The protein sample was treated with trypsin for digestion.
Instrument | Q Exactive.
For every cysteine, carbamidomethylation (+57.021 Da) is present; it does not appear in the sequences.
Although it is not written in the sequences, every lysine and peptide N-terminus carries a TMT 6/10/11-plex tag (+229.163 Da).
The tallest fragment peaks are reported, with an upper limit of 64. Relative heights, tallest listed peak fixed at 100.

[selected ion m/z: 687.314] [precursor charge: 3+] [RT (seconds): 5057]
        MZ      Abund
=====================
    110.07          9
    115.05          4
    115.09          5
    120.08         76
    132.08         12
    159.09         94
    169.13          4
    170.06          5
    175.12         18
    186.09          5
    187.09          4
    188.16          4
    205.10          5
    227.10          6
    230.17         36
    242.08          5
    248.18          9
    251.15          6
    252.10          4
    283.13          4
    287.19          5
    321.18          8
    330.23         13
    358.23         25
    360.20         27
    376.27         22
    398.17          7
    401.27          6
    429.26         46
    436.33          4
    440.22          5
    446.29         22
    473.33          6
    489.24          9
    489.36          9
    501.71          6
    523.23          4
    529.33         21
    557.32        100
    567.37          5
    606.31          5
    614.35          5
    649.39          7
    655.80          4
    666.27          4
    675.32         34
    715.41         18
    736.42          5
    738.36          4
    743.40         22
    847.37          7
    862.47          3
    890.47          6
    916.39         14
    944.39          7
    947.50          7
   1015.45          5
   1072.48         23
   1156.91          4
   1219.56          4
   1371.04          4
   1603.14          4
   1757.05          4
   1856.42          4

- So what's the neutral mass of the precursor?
  2058.920 Da, found by subtracting 1.00728 from the m/z and multiplying the difference by 3.

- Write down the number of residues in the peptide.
  Residue count: 16.

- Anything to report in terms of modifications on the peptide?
  Yes. What should be reported: phosphorylation on S9.

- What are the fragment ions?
  120.08 (imm(F)); 159.09 (imm(W)); 175.12 (y1); 186.09 (int GQ); 205.10 (int FG); 230.17 (tag ion); 287.19 (b1); 330.23 (a2); 358.23 (b2); 360.20 (y3); 401.27 (a3); 429.26 (b3); 489.24 (y4); 529.33 (a4); 557.32 (b4); 675.32 (y5); 715.41 (a5); 743.40 (b5); 847.37 (y7); 862.47 (a6); 890.47 (b6); 916.39 (y8-H3PO4); 947.50 (b7); 1015.45 (y9-H3PO4); 1072.48 (y10-H3PO4); 1219.56 (y11-H3PO4)

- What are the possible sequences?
  * GAAQWFGVS[Phospho]GDWEGQR (confidence 0.99)

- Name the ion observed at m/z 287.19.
  The peak at m/z 287.19 is assigned to b1, which represents the first residue (G), charge 1+.

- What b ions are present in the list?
  b1, b2, b3, b4, b5, b6 and b7.

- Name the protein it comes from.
  Inactive rhomboid protein 2 (RHBDF2, Q6PJF5), residues 121 to 136.

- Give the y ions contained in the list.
  y1, y3, y4, y5 and y7.